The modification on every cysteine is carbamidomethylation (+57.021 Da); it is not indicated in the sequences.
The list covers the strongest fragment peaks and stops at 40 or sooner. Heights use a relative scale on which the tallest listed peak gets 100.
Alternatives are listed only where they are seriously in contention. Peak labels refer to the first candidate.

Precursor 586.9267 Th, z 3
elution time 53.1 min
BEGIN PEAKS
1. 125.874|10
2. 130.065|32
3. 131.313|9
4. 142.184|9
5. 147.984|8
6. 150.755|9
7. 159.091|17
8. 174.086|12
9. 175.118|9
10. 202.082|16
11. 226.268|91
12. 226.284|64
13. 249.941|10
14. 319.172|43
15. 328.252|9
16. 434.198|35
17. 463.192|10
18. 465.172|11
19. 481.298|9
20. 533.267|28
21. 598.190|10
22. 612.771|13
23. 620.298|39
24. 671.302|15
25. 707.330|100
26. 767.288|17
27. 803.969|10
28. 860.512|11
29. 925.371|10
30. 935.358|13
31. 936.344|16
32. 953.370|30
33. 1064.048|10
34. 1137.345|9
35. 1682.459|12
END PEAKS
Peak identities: 159.09 -> immonium W; 174.09 -> a2; 175.12 -> y1; 202.08 -> b2; 319.17 -> y3; 434.20 -> y4; 465.17 -> int(PHDD); 533.27 -> y5; 620.30 -> y6; 707.33 -> y7; 767.29 -> b7; 925.37 -> a8; 935.36 -> b8-H2O; 936.34 -> b8-NH3; 953.37 -> b8
Putative peptide: NSTPHDDWVSSVDGSR (almost certain, 99%)
Mass error: -1.3 ppm; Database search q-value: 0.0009

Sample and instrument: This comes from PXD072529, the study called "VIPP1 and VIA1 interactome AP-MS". Species in the dataset: Synechocystis sp. PCC 6803 and Chlamydomonas reinhardtii. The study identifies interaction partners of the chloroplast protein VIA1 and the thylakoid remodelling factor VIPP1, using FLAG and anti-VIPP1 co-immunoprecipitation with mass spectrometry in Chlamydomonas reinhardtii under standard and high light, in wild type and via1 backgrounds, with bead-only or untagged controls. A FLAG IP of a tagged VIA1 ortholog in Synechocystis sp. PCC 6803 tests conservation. Conditions of this sample: extract: co-immunoprecipitation eluate, in-gel trypsin digest. The enzyme used for digestion was trypsin. Fragmentation mode: HCD.